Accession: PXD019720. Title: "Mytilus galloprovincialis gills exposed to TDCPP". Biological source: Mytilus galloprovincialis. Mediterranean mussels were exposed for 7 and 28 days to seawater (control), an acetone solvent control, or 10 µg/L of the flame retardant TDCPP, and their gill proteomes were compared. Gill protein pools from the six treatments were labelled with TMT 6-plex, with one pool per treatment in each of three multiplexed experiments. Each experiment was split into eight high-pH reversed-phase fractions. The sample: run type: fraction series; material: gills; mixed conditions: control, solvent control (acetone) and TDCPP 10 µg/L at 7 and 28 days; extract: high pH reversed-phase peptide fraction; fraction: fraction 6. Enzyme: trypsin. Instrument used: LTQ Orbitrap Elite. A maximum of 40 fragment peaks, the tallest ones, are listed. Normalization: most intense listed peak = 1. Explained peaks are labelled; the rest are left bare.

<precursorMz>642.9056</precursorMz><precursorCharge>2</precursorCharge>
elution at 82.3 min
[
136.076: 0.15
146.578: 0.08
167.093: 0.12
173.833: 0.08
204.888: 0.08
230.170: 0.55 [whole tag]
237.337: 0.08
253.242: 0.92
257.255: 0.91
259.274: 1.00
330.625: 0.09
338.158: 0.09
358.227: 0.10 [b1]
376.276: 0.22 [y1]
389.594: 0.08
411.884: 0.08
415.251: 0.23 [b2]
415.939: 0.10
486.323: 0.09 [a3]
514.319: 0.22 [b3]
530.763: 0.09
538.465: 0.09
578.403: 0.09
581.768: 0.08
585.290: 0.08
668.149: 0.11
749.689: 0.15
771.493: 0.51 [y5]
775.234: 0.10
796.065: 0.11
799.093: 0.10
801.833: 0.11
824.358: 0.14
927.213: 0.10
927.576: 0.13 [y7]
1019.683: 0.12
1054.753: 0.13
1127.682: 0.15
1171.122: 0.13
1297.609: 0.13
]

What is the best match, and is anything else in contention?
#1 [+229.1629]-QGVPANLK[+229.1629] | 85%

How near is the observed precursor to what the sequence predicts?
Expected m/z 642.9056; deviation -0.1 ppm.